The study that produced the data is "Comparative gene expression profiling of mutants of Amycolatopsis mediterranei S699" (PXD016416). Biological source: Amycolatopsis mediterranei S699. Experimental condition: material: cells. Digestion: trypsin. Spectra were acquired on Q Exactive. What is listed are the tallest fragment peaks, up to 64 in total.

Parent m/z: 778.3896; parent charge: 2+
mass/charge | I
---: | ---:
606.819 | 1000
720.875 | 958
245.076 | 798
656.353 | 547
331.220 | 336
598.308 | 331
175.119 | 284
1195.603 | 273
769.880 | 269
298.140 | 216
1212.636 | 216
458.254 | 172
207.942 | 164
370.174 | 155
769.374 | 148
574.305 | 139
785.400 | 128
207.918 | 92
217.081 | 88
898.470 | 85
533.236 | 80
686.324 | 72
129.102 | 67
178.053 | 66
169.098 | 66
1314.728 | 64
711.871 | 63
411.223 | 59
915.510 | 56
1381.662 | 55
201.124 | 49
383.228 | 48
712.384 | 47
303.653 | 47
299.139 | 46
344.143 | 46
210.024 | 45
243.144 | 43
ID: DEVPAEIVENERR
Reliability: almost certain, 99%
Alternatives: none close
Calculated monoisotopic mass: 1554.7638 Da
Mass error: +0.5 ppm
Matched intensity: 82%
Cleavages seen: 7 of 12
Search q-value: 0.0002
From protein: Elongation factor Ts (tsf, A0A9R0NTU0)
Position in protein: 191-203
Order taken from the database: P4-E6, I7-E9, N10-E11
Fragment matches: {"PA internal": 169.10, "y1": 175.12, "a2": 217.08, "b2": 245.08, "PAE internal": 298.14, "y2": 331.22, "b3": 344.14, "PAEI internal": 411.22, "y7^2+": 458.25, "y4": 574.31, "y10-NH3^2+": 598.31, "y10^2+": 606.82, "y11^2+": 656.35, "y5-NH3": 686.32, "y12-H2O^2+": 711.87, "y12^2+": 720.88, "parent-NH3^2+": 769.88, "y7-NH3": 898.47, "y10-NH3": 1195.60, "y10": 1212.64, "b12": 1381.66}